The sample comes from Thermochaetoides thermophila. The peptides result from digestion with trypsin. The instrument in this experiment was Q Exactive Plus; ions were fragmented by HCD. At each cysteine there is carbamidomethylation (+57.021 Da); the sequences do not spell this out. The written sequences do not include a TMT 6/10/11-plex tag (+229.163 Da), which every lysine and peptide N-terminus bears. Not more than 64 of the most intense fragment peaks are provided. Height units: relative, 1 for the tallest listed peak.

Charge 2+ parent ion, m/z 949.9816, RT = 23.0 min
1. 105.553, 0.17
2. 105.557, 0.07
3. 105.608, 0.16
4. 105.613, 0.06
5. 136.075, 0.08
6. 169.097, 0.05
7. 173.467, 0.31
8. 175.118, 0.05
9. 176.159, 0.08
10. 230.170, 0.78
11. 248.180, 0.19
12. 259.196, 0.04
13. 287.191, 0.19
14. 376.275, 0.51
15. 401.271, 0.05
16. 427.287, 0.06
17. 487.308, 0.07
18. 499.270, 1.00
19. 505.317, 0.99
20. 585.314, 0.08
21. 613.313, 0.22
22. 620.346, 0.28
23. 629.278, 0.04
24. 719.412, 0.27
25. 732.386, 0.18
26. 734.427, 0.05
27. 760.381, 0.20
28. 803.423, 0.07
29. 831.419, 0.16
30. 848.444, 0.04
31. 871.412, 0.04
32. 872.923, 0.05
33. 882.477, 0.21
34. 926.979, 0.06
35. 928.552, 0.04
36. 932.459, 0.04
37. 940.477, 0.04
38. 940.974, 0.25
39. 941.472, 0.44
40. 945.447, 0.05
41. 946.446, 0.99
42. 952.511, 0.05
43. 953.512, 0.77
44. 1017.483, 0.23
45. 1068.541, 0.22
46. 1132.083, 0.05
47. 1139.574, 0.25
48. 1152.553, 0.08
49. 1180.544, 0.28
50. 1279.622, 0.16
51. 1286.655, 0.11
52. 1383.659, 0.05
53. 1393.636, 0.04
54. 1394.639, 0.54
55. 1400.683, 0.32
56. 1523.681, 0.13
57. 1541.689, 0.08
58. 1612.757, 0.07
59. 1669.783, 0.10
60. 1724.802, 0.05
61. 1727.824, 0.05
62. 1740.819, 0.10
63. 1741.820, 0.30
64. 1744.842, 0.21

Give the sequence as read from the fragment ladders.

Given a precursor m/z of 949.9816 and a charge of 2+, the neutral mass equals 1897.949 Da.

The y series goes from the C-terminus, and its starting value is water plus a proton (19.018):
y1 376.275: +357.257 = K(+229.16)
y2 505.317: +129.042 = E
y3 620.346: +115.029 = D
y4 719.412: +99.066 = V
y5 882.477: +163.065 = Y
y6 953.512: +71.035 = A
y7 1068.541: +115.029 = D
y8 1139.574: +71.033 = A
y9 1286.655: +147.081 = F
y10 1400.683: +114.028 = N
y12 1612.757: +212.074 = a gap that could be D + P
MH+ exceeds the last y ion by 286.20, corresponding to G with the terminal +229.16

b ions: N-terminus first, starting mass one proton (1.007):
b1 287.191: +286.184 = G with the terminal +229.16
b3 499.270: +212.079 = a gap that could be D + P
b4 613.313: +114.043 = N
b5 760.381: +147.068 = F
b6 831.419: +71.038 = A
b7 946.446: +115.027 = D
b8 1017.483: +71.037 = A
b9 1180.544: +163.061 = Y
b10 1279.622: +99.078 = V
b11 1394.639: +115.017 = D
b12 1523.681: +129.042 = E
From the last b ion to the whole peptide (MH+, less water): 357.26 = K(+229.16)

Sequence with mass gaps: G{212.079}NFADAYVDEK.

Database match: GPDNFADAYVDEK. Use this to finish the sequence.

- PD: calculated 212.080, observed 212.079
Calculated mass 1897.946 Da; observed 1897.949 Da.

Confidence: 99%
Explained peaks: y(1) 376.275 | y(2) 505.317 | y(3) 620.346 | y(4) 719.412 | y(5) 882.477 | y(6) 953.512 | y(7) 1068.541 | y(8) 1139.574 | y(9) 1286.655 | y(10) 1400.683 | y(12) 1612.757 | b(1) 287.191 | b(3) 499.270 | b(4) 613.313 | b(5) 760.381 | b(6) 831.419 | b(7) 946.446 | b(8) 1017.483 | b(9) 1180.544 | b(10) 1279.622 | b(11) 1394.639 | b(12) 1523.681 | y(2)-H2O 487.308 | y(10)-NH3 1383.659 | a(1) 259.196 | a(4) 585.314 | a(5) 732.386 | a(6) 803.423 | a(9) 1152.553 | parent-H2O++ 940.974 | parent-NH3++ 941.472 | Imm-Y 136.075 | tag ion 230.170